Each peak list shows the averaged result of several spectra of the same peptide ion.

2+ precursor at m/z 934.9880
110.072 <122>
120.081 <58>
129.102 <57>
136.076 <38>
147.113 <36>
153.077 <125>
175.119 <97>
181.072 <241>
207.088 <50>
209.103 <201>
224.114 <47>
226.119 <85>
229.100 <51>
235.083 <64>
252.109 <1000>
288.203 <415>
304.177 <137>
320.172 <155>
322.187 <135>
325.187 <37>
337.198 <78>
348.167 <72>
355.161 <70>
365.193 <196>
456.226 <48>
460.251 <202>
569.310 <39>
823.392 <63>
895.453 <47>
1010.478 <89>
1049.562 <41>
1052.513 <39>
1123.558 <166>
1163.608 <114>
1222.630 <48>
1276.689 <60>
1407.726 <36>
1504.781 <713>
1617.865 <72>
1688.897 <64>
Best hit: [Carbamyl]-HALPMINILTFDGDIR (confidence 0.99)
Mods: carbamylation on the N-terminus; Elemental formula: C83H133N23O24S; Theoretical neutral mass: 1867.9615 Da; Protein: Valine--tRNA ligase (valS, P07118); Stretches of unproven order: T10-D12, G13-D14
Peak identities: y1 (175.12), y2 (288.20), y4 (460.25), y7 (823.39), y9 (1049.56), y10 (1163.61), y11 (1276.69), y12 (1407.73), y13 (1504.78), y14 (1617.87), y15 (1688.90), b1 (181.07), b2 (252.11), b3 (365.19), a1 (153.08), a2 (224.11), a3 (337.20), internal-PM (229.10), internal-PMIN (456.23), internal-PMINI (569.31), imm H (110.07), imm F (120.08)

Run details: The sample is from Escherichia coli. Which fragmentation method? HCD.